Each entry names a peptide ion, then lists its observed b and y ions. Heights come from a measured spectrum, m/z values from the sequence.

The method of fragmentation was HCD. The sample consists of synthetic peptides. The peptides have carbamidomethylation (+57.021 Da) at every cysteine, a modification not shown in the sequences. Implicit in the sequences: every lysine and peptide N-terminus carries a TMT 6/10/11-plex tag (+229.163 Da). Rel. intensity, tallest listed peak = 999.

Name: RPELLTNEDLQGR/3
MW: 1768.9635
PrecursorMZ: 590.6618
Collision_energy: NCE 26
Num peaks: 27
175.119 80 y1
193.639 30 b1++
232.140 40 y2
306.687 160 b3++
360.199 40 y3
363.229 70 b4++
386.271 20 b1
416.201 20 y7++
419.771 150 b5++
466.725 30 y8++
470.295 110 b6++
473.283 480 y4
527.316 70 b7++
588.310 140 y5
591.838 140 b8++
612.367 10 b3
649.351 999 b9++
705.893 110 b10++
717.353 80 y6
725.451 20 b4
769.922 90 b11++
798.433 80 b12++
831.396 130 y7
838.535 20 b5
932.443 130 y8
1045.527 40 y9
1158.611 30 y10

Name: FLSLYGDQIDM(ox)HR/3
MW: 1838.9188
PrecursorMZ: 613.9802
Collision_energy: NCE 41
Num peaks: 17
175.119 310 y1
230.110 10 y3++
287.624 10 y4++
312.178 120 y2
377.239 320 b1
459.213 80 y3
490.323 380 b2
574.240 140 y4
577.355 999 b3
687.324 70 y5
690.439 450 b4
815.383 20 y6
853.502 60 b5
910.524 40 b6
987.431 30 y8
1025.551 100 b7
1153.609 10 b8

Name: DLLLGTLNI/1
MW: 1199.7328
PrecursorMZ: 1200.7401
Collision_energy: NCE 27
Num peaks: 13
246.145 10 y2
345.197 160 b1
458.281 250 b2
517.298 20 y5
571.365 759 b3
630.382 50 y6
684.449 999 b4
741.471 380 b5
743.466 40 y7
842.518 699 b6
856.550 30 y8
955.603 679 b7
1069.646 470 b8